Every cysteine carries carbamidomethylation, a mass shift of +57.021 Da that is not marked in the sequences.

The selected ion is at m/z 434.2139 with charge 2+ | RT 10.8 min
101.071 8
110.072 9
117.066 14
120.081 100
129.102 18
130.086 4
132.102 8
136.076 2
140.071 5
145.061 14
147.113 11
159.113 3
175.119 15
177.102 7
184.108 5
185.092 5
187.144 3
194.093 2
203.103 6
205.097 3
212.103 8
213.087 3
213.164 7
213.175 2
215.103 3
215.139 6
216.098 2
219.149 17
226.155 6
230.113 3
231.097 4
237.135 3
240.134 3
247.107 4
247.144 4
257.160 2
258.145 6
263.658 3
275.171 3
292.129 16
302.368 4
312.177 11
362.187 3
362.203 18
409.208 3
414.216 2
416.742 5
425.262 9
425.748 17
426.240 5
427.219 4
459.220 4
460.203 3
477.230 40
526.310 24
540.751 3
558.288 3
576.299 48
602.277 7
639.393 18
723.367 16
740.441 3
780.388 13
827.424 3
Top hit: SGFVDSQK (99%)
Formula: C37H58N10O14
Precursor mass error: -0.2 ppm
Bond coverage: 7 of 7
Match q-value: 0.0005
Measured neutral mass: 866.413 Da
Peak assignments:
- 101.071: immonium Q
- 117.066: a2
- 120.081: immonium F
- 129.102: y1-H2O
- 130.086: y1-NH3
- 145.061: b2
- 147.113: y1
- 177.102: internal-GF-CO
- 205.097: internal-GF
- 215.103: internal-VD
- 216.098: internal-SQ
- 219.149: internal-FV-CO
- 230.113: y4-H2O^2
- 247.144: internal-FV
- 257.160: y2-H2O
- 258.145: y2-NH3
- 275.171: y2
- 292.129: b3
- 362.187: y6^2
- 362.203: y3
- 459.220: y4-H2O
- 460.203: y4-NH3
- 477.230: y4
- 558.288: y5-H2O
- 576.299: y5
- 723.367: y6
- 780.388: y7

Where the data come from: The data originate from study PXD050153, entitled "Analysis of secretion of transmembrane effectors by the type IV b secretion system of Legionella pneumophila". Sample source (organism): Legionella pneumophila. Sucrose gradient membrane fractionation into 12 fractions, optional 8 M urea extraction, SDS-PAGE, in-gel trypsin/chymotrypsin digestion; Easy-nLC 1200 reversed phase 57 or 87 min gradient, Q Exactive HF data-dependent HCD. Proteolysis was carried out with trypsin. For these spectra the fragmentation method was HCD.